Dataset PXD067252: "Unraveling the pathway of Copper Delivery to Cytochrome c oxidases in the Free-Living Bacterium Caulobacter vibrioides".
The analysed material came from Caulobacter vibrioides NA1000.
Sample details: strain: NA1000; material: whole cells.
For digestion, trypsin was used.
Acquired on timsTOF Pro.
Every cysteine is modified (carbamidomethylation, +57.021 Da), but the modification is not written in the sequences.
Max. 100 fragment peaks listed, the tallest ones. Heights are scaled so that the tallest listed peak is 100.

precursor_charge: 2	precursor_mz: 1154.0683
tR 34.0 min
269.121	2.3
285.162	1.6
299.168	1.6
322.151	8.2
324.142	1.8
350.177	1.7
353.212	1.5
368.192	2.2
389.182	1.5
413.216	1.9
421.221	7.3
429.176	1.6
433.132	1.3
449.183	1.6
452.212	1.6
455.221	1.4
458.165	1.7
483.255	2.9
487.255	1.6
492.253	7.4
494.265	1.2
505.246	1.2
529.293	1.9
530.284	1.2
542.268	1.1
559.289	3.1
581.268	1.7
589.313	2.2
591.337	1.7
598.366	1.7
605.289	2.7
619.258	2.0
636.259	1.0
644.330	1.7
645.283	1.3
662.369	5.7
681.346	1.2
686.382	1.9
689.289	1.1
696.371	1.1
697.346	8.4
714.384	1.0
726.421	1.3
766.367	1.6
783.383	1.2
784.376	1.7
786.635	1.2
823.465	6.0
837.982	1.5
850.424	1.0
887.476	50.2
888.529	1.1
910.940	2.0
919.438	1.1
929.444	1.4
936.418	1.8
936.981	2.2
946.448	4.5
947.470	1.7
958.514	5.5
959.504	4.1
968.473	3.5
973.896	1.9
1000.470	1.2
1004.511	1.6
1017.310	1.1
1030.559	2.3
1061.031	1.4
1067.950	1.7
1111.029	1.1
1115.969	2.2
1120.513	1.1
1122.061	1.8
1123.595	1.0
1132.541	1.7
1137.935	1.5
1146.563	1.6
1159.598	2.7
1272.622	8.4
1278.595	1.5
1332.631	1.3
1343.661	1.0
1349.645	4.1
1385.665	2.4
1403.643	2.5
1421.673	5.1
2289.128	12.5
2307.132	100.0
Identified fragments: 299.168 [int LAN], 322.151 [y2], 421.221 [y3], 487.255 [b5], 492.253 [y4], 591.337 [y5], 598.366 [y6-64], 662.369 [y6], 686.382 [a8], 696.371 [b8-18], 697.346 [b8-17], 714.384 [b8], 726.421 [y8-64], 784.376 [b9-17], 887.476 [y9], 910.940 [y19(2+)], 946.448 [b10-18], 958.514 [y10], 1132.541 [b12-17], 1272.622 [y13], 1278.595 [b13], 1332.631 [b14-17], 1343.661 [y14], 1349.645 [b14], 1403.643 [b15-17], 2307.132 [p]
Peptide call: STLANAGVSYANEAAPAGAVAVM(+15.99)R
Conf.: 0.99
Monoisotopic mass: 2306.1325 Da | Mass error: -4.5 ppm | Intensity explained: 65% | Bonds covered: 12 of 23 | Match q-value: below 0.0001 | Organism: Caulobacter vibrioides | Residues the ladder does not order: S1-N5, A6-V8, S9-Y10, N12-E13, P16-G18, M23-R24